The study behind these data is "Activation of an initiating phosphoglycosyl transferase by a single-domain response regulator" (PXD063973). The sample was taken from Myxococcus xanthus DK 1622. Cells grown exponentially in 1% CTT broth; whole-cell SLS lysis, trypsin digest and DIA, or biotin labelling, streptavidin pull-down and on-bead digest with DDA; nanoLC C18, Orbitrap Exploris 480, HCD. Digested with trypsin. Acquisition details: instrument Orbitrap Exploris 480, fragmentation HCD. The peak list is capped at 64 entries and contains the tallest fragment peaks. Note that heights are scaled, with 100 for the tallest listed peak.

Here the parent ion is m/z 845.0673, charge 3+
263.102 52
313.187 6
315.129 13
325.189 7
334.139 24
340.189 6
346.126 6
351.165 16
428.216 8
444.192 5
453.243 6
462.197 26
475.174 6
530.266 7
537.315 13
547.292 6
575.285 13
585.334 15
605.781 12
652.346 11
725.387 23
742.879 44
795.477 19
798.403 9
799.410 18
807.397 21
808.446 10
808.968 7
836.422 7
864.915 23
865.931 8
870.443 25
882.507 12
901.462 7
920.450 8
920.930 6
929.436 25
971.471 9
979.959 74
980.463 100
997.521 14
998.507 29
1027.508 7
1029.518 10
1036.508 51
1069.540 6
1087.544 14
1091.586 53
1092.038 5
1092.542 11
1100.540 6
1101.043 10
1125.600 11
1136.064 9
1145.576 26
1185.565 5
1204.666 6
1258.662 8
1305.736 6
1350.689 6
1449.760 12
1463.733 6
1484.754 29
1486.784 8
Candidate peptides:
* FDAQLTEDEPELFQAFDAYRK	secure
Modified residues: none
Formula: C115H165N27O38
Calculated monoisotopic mass: 2532.1809 Da
Precursor mass error: -0.3 ppm
Explained intensity: 66%
From protein: FAD-binding FR-type domain-containing protein (MXAN_5336, Q1D1I7)
Position in protein: 40-60
Order not fixed by the main ion series: F1-D2, P10-E11, A18-K21
Peak identities: 263.102 (b2); 313.187 (internal AQL); 315.129 (internal DAQ); 334.139 (b3); 340.189 (internal PEL); 346.126 (internal TED); 428.216 (internal DAQL); 444.192 (b4-H2O); 462.197 (b4); 537.315 (y4); 575.285 (b5); 652.346 (y5); 742.879 (y12++); 798.403 (y13-H2O++); 799.410 (y6); 807.397 (y13++); 864.915 (y14++); 870.443 (y7); 920.930 (y15-NH3++); 929.436 (y15++); 979.959 (y16++); 980.463 (y16++ isotope); 998.507 (y8); 1027.508 (y17-H2O++); 1036.508 (y17++); 1100.540 (y18++); 1101.043 (y18++ isotope); 1136.064 (y19++); 1145.576 (y9); 1258.662 (y10); 1484.754 (y12)